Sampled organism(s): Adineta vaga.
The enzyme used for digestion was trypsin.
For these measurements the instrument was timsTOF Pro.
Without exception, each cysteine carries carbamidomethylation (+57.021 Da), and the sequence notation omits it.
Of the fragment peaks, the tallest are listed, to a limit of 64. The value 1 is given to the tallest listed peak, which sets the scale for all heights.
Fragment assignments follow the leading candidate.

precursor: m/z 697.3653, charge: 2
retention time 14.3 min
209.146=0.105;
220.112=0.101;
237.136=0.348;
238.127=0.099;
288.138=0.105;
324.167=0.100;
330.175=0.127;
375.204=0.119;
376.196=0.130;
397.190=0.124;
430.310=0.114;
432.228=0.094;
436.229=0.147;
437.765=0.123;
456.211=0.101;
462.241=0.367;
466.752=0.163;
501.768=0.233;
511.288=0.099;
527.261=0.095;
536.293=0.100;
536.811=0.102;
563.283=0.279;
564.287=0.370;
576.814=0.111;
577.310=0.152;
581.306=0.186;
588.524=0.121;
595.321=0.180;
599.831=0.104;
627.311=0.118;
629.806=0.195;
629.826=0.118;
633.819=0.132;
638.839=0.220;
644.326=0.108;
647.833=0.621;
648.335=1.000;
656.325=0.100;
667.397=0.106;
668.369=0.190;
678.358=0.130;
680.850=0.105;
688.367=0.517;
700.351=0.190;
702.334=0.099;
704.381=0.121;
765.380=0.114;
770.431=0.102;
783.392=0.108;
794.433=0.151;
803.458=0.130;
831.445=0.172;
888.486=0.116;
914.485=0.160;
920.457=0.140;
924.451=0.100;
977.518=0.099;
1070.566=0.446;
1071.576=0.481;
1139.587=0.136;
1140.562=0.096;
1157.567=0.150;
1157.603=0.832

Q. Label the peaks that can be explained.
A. 1157.603 = y11, 647.833 = y12 2+, 688.367 = prec-H2O 2+, 1071.576 = y10 M+1, 1070.566 = y10, 462.241 = y4, 237.136 = b2, 563.283 = y5, 638.839 = y12-H2O 2+, 700.351 = y6, 581.306 = b6, 831.445 = b8, 466.752 = b9 2+, 914.485 = b9-H2O, 1139.587 = y11-H2O, 803.458 = a8, 375.204 = y3, 324.167 = b3, 1140.562 = y11-NH3

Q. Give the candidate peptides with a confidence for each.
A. VHSGSLLHTSPMK
Reliability: confident

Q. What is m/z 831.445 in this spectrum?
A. m/z: 831.445 | Ion: b8 | Description: the first 8 residues (VHSGSLLH), charge 1+

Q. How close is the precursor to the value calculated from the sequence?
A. From the calculated m/z, 697.3665, an error of -1.7 ppm follows.